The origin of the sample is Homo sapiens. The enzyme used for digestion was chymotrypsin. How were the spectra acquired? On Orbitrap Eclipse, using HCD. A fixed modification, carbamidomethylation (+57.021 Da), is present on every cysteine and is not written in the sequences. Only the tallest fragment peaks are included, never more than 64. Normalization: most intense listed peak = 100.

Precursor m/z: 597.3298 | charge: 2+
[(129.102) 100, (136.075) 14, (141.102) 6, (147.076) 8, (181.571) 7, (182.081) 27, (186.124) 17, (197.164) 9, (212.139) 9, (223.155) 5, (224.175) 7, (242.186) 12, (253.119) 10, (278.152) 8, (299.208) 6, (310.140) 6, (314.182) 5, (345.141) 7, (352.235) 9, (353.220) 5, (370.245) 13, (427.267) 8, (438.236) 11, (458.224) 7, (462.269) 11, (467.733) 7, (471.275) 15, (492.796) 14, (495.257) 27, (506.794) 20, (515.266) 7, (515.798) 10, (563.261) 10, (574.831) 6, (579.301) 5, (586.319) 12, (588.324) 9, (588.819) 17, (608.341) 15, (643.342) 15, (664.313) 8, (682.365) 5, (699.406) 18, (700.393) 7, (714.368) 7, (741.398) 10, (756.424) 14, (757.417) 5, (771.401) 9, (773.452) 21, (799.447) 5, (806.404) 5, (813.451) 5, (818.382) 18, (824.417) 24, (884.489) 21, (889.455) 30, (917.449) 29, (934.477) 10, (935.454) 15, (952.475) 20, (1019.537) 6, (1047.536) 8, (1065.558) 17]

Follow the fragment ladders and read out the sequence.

The 2+ precursor at m/z 597.3298 corresponds to a neutral mass of 1192.645 Da.

Reading the y ions from the C-terminus, with water plus a proton (19.018) as the start:
y1 182.081: +163.063 = Y
y2 253.119: +71.038 = A
y3 310.140: +57.021 = G
y4 438.236: +128.096 = K
y5 495.257: +57.021 = G
y6 608.341: +113.084 = L/I
y8 824.417: +216.076 = tentatively D + T, or E + S, order unknown
y9 952.475: +128.058 = Q
y10 1065.558: +113.083 = L/I
From: last y ion; to: whole peptide (MH+); difference: 128.09 = K

b series, read from the N-terminus, starting from a proton (1.007):
b2 242.186: +241.179 = tentatively K + L/I, order unknown
b3 370.245: +128.059 = Q
b5 586.319: +216.074 = tentatively D + T, or E + S, order unknown
b6 699.406: +113.087 = L/I
b7 756.424: +57.018 = G

Result: KLQ(216.074 Da)LGKGAY, incomplete where a mass is shown. Read L as L or I.

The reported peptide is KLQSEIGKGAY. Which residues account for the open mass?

- SE: calculated 216.075, observed 216.074
Calculated mass 1192.645 Da; observed 1192.645 Da.

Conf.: secure
Peak identities: 182.081: y1+ | 495.257: y5+ | 824.417: y8+ | 506.794: b10++ | 952.475: y9+ | 699.406: b6+ | 186.124: int. GK | 588.819: precursor-NH3++ | 1065.558: y10+ | 471.275: b9++ | 608.341: y6+ | 935.454: y9-NH3+ | 756.424: b7+ | 136.075: imm. Y | 370.245: b3+ | 586.319: b5+ | 242.186: b2+ | 438.236: y4+ | 462.269: b9-H2O++ | 253.119: y2+ | 588.324: precursor-H2O++ | 352.235: b3-H2O+ | 458.224: int. LQSE | 224.175: b2-H2O+ | 345.141: int. QSE | 467.733: y9-H2O++ | 310.140: y3+ | 299.208: int. IGK | 353.220: b3-NH3+ | 806.404: y8-H2O+ | 314.182: int. GKGA